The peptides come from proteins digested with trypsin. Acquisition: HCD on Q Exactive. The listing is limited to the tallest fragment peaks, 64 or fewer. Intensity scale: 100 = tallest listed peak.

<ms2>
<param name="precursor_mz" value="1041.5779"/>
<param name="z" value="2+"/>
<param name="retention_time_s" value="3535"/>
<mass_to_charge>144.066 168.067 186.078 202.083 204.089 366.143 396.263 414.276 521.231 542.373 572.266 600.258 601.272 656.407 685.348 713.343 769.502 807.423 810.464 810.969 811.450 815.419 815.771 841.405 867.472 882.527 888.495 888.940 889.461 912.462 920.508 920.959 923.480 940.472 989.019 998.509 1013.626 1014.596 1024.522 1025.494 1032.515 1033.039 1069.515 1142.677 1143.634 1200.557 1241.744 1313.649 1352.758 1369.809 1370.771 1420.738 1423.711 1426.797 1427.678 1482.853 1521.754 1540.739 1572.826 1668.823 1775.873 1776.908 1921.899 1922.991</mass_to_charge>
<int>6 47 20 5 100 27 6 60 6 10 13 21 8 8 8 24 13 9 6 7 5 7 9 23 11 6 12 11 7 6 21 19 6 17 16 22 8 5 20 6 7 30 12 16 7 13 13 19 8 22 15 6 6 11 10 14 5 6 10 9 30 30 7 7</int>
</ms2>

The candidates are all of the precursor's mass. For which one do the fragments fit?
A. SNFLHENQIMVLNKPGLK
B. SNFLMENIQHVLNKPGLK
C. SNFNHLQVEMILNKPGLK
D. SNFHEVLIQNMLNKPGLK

Select C (SNFNHLQVEMILNKPGLK). b and y ions matched in the spectrum: 8 for A, 8 for B, 19 for C and 10 for D.

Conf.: 99%
Fragment annotation:
| m/z | ion |
|---|---|
| 202.083 | b2 |
| 396.263 | y4-H2O |
| 414.276 | y4 |
| 542.373 | y5 |
| 572.266 | a5 |
| 600.258 | b5 |
| 656.407 | y6 |
| 685.348 | a6 |
| 713.343 | b6 |
| 769.502 | y7 |
| 810.464 | y14 2+ |
| 810.969 | y14 2+ M+1 |
| 841.405 | b7 |
| 940.472 | b8 |
| 1013.626 | y9 |
| 1033.039 | precursor-NH3 2+ |
| 1069.515 | b9 |
| 1142.677 | y10 |
| 1200.557 | b10 |
| 1241.744 | y11 |
| 1313.649 | b11 |
| 1352.758 | y12-NH3 |
| 1369.809 | y12 |
| 1482.853 | y13 |
| 1540.739 | b13 |